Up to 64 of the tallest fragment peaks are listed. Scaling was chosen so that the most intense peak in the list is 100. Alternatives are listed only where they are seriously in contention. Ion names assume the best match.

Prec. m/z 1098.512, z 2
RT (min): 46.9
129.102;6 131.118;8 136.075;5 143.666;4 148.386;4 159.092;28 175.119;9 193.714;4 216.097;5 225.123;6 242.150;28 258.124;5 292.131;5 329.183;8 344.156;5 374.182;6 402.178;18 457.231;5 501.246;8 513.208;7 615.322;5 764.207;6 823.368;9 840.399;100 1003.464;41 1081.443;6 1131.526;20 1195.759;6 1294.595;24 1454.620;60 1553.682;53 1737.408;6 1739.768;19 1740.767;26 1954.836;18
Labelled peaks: 840.399 [y7], 1454.620 [y11], 1553.682 [y12], 1003.464 [y8], 159.092 [W immonium], 242.150 [b2], 1740.767 [y13+i], 1294.595 [y10], 1131.526 [y9], 1739.768 [y13], 402.178 [internal-SGAW], 823.368 [y7-NH3], 329.183 [b3], 225.123 [b2-NH3], 344.156 [internal-QSGA], 136.075 [Y immonium], 216.097 [internal-QS], 258.124 [internal-AW], 292.131 [y2-H2O]
Proposed sequence: IQSGAWVC[+57.0215]YQYPGYRGYQ, probability 99%
PTMs: carbamidomethylation on C8 | Molecular formula: C101H138N26O28S | Calculated mass: 2194.9895 Da | Source protein: Beta-crystallin A3 (CRYBA1, P05813) | Species: Homo sapiens | Precursor neutral mass: 2195.009 Da

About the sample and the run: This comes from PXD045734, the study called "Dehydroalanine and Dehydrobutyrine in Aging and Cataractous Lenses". The sample under study is from Homo sapiens. Conditions of this sample: material: lens fiber cells; extract: urea-insoluble fraction; lens region: outer nucleus. The enzyme used for digestion was trypsin. Recorded with HCD fragmentation (instrument: Q Exactive).